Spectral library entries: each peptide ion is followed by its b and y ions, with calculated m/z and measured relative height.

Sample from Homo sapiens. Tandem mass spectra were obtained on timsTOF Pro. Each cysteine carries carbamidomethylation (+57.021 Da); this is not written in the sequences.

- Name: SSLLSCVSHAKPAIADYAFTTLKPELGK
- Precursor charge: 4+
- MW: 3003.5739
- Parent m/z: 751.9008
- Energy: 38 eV
m/z | intensidad | asignación
288.155 | 30 | b3+
401.239 | 29 | b4+
446.261 | 12 | y4+
493.798 | 5 | y9++
543.314 | 100 | y5+
567.332 | 5 | y10++
671.409 | 52 | y6+
684.382 | 20 | y12++
741.896 | 11 | y13++
777.414 | 23 | y14++
784.493 | 5 | y7+
819.419 | 5 | b16++
833.956 | 10 | y15++
869.475 | 5 | y16++
885.540 | 14 | y8+
918.001 | 6 | y17++
936.470 | 24 | b18++
971.461 | 22 | b9+
982.049 | 5 | y18++
986.588 | 23 | y9+
1010.004 | 39 | b19++
1017.567 | 23 | y19++
1133.656 | 21 | y10+
1170.594 | 5 | b11+
1204.694 | 5 | y11+
1482.784 | 10 | y13+

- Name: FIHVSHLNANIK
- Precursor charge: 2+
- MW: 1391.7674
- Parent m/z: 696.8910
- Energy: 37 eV
m/z | intensidad | asignación
260.197 | 42 | y2+
374.240 | 37 | y3+
398.219 | 99 | b3+
445.277 | 62 | y4+
497.287 | 61 | b4+
559.320 | 70 | y5+
584.319 | 35 | b5+
672.404 | 35 | y6+
721.378 | 11 | b6+
809.463 | 26 | y7+
834.462 | 35 | b7+
896.495 | 100 | y8+
948.505 | 63 | b8+
995.563 | 82 | y9+
1019.542 | 28 | b9+
1132.622 | 22 | y10+
1133.585 | 21 | b10+

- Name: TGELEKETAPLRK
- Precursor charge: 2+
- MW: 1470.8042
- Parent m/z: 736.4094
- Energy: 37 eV
m/z | intensidad | asignación
288.119 | 43 | b3+
401.203 | 100 | b4+
513.351 | 85 | y4+
530.246 | 62 | b5+
584.388 | 20 | y5+
658.341 | 16 | b6+
685.436 | 84 | y6+
787.383 | 36 | b7+
814.478 | 56 | y7+
942.573 | 66 | y8+
959.468 | 66 | b9+
1071.616 | 48 | y9+
1184.700 | 18 | y10+

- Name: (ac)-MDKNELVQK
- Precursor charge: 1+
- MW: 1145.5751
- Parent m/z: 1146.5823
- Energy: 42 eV
m/z | intensidad | asignación
417.180 | 33 | b3+
487.324 | 100 | y4+
616.366 | 64 | y5+
660.266 | 73 | b5+
730.409 | 88 | y6+
773.350 | 64 | b6+
858.504 | 61 | y7+
872.418 | 76 | b7+
973.531 | 30 | y8+
1000.477 | 73 | b8+

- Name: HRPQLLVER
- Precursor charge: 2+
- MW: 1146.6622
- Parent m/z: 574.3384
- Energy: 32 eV
m/z | intensidad | asignación
294.167 | 60 | b2+
304.162 | 22 | y2+
403.230 | 32 | y3+
516.314 | 15 | y4+
519.279 | 32 | b4+
629.398 | 29 | y5+
632.363 | 32 | b5+
745.447 | 40 | b6+
757.457 | 18 | y6+
844.515 | 23 | b7+
854.509 | 100 | y7+
973.558 | 6 | b8+

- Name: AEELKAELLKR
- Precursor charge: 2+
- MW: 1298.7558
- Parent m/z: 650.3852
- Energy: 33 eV
m/z | intensidad | asignación
330.130 | 76 | b3+
443.214 | 59 | b4+
529.382 | 76 | y4+
658.425 | 24 | y5+
729.462 | 61 | y6+
857.557 | 100 | y7+
884.472 | 49 | b8+
970.641 | 61 | y8+
1099.683 | 24 | y9+

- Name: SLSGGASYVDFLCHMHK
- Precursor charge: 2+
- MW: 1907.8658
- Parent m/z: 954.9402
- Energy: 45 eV
m/z | intensidad | asignación
284.172 | 86 | y2+
402.198 | 54 | b5+
415.212 | 37 | y3+
473.235 | 30 | b6+
552.271 | 43 | y4+
560.267 | 50 | b7+
712.302 | 100 | y5+
723.331 | 11 | b8+
822.399 | 41 | b9+
825.386 | 45 | y6+
937.426 | 52 | b10+
972.454 | 42 | y7+
1084.495 | 25 | b11+
1087.481 | 100 | y8+
1186.550 | 38 | y9+
1349.613 | 24 | y10+
1436.645 | 12 | y11+
1507.682 | 11 | y12+
1621.725 | 55 | y14+

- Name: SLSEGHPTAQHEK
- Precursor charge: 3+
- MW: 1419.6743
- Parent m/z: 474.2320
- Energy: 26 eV
m/z | intensidad | asignación
413.214 | 33 | y3+
610.786 | 100 | y11++
611.278 | 71 | b6+
667.328 | 35 | y12++
713.358 | 30 | y6+
810.410 | 68 | y7+
1008.474 | 39 | b10+

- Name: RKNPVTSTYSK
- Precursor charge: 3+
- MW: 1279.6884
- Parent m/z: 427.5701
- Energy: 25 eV
m/z | intensidad | asignación
234.145 | 46 | y2+
285.203 | 39 | b2+
298.187 | 47 | b5++
348.711 | 21 | b6++
397.208 | 53 | y3+
399.246 | 91 | b3+
498.256 | 47 | y4+
585.288 | 50 | y5+
595.367 | 10 | b5+
686.336 | 100 | y6+
785.404 | 8 | y7+

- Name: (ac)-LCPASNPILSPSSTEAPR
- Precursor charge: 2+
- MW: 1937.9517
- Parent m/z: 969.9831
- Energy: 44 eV
m/z | intensidad | asignación
272.172 | 22 | y2+
343.209 | 89 | y3+
685.297 | 71 | b6+
747.363 | 40 | y7+
782.350 | 46 | b7+
844.416 | 86 | y8+
895.434 | 70 | b8+
1044.532 | 100 | y10+
1095.550 | 35 | b10+
1157.616 | 16 | y11+

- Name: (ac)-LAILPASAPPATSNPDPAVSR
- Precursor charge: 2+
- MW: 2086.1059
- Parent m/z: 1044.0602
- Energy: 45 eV
m/z | intensidad | asignación
529.309 | 51 | y5+
741.389 | 59 | y7+
942.464 | 17 | y9+
1043.512 | 100 | y10+
1044.609 | 44 | b11+
1114.549 | 87 | y11+

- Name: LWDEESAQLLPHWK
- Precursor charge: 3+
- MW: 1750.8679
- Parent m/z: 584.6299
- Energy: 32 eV
m/z | intensidad | asignación
333.192 | 33 | y2+
415.198 | 78 | b3+
470.251 | 43 | y3+
544.240 | 36 | b4+
567.304 | 100 | y4+
669.346 | 32 | y11++
673.283 | 60 | b5+
680.388 | 44 | y5+
793.472 | 93 | y6+
921.531 | 31 | y7+
959.411 | 60 | b8+
992.568 | 14 | y8+
1079.600 | 68 | y9+
1452.712 | 57 | y12+

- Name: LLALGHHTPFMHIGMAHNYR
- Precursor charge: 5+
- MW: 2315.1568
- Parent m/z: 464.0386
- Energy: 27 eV
m/z | intensidad | asignación
298.213 | 42 | b3+
338.182 | 35 | y2+
424.695 | 12 | y7++
452.225 | 74 | y3+
549.767 | 100 | y9++
589.284 | 34 | y4+
615.287 | 26 | y10++
660.321 | 28 | y5+
688.821 | 22 | y11++
737.348 | 39 | y12++
787.871 | 41 | y13++
791.362 | 21 | y6+
848.383 | 39 | y7+
961.467 | 31 | y8+
1098.526 | 42 | y9+